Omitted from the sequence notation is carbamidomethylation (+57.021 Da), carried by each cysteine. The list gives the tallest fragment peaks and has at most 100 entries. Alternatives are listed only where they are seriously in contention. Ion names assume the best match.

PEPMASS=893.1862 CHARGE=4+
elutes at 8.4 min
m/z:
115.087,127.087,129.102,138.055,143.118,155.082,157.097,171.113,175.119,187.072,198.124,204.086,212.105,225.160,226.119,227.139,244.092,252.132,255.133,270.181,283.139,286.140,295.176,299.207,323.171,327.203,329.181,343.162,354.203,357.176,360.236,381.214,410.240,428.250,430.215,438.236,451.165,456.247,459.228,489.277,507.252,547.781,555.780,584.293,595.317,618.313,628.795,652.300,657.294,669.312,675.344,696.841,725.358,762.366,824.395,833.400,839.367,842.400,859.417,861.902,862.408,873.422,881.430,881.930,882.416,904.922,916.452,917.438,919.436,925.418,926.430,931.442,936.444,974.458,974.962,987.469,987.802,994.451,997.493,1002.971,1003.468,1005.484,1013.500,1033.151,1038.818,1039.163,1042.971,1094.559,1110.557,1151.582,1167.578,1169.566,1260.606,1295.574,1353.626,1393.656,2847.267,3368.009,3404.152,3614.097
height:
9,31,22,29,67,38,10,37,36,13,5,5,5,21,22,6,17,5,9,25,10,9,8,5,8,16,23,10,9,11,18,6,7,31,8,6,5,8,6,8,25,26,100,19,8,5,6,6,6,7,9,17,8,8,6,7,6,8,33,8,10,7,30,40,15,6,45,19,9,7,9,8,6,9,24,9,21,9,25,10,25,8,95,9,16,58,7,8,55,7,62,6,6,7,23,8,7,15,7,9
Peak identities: 175.12 = y1 +R, 360.24 = y3 +GK, 489.28 = y4 +E, 618.31 = y5 +E, 675.34 = y6 +G, 762.37 = y7 +S, 859.42 = y8 +P, 430.22 = y8++, 916.45 = y9 +G, 1013.50 = y10 +P, 507.25 = y10++, 1110.56 = y11 +P, 555.78 = y11++, 1167.58 = y12 +G, 584.29 = y12++, 696.84 = y14++ +PQ, 725.36 = y15++ +G, 881.43 = y19++, 974.46 = y21++ +GE, 1260.61 = y27++, 931.44 = y30+++ +GSK, 987.47 = y32+++ +PA, 1038.82 = y34+++ +PG, 171.11 = b2 +GL, 270.18 = b3 +V, 327.20 = b4 +G, 456.25 = b5 +E, 842.40 = y8-NH3, 824.40 = y18-NH3++, 438.24 = b5-H2O, 143.12 = a2, 299.21 = a4, 428.25 = a5, 127.09 = internal PG-CO, 129.10 = internal VG-CO, 155.08 = internal PG, 157.10 = internal VG, 187.07 = internal GE, 198.12 = internal PQ-CO, 226.12 = internal PQ, 252.13 = internal PGP, 283.14 = internal GPQ, 286.14 = internal VGE, 323.17 = internal PGPA, 881.93 = y19++ 13C, 987.80 = y32+++ 13C
Potential peptides:
- GLVGEPGPAGSKGESGNKGEPGSAGPQGPPGPSGEEGKR | very high
Calculated mass: 3568.7142 Da | Precursor mass error: +0.4 ppm | Matched intensity: 63% | Bond coverage: 22 of 38 | From protein: Collagen alpha-2(I) chain (COL1A2, P08123) | Protein's organism: Homo sapiens

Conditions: The analysed material came from Homo sapiens. The proteins were cleaved with trypsin. Fragmentation was done with HCD.